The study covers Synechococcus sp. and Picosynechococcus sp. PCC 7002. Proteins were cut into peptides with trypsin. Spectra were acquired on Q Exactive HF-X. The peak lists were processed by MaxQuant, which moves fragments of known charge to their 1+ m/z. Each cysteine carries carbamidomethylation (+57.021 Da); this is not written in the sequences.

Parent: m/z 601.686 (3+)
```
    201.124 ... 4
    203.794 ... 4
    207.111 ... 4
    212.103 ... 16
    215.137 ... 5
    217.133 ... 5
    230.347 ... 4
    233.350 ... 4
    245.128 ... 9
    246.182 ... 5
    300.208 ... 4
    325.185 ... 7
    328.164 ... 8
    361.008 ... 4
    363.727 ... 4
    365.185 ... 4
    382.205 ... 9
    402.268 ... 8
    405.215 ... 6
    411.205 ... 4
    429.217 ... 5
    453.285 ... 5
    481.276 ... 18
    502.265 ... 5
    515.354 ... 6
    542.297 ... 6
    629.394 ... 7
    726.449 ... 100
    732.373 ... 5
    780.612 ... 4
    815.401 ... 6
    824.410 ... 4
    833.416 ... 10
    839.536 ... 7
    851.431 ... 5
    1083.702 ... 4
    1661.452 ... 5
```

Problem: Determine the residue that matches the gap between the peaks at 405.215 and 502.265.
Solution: A gap of 97.050 fits proline (P), residue mass 97.053.

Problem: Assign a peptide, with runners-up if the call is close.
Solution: IGAYPFTTLIPNLGVVK
Assignment confidence: secure

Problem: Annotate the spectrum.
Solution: 246.182 is y2, 402.268 is y4, 515.354 is y5, 629.394 is y6, 726.449 is y7, 363.727 is y7^2, 839.536 is y8, 405.215 is b4, 502.265 is b5, 851.431 is b8, 732.373 is b7-18, 833.416 is b8-18, 212.103 is int. PN, 215.137 is int. TL, 217.133 is int. PF-28, 245.128 is int. PF, 325.185 is int. IPN, 382.205 is int. PNLG, 481.276 is int. PNLGV

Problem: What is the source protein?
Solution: GTPase Obg (obg, B1XN32, Picosynechococcus sp.), residues 186 to 202.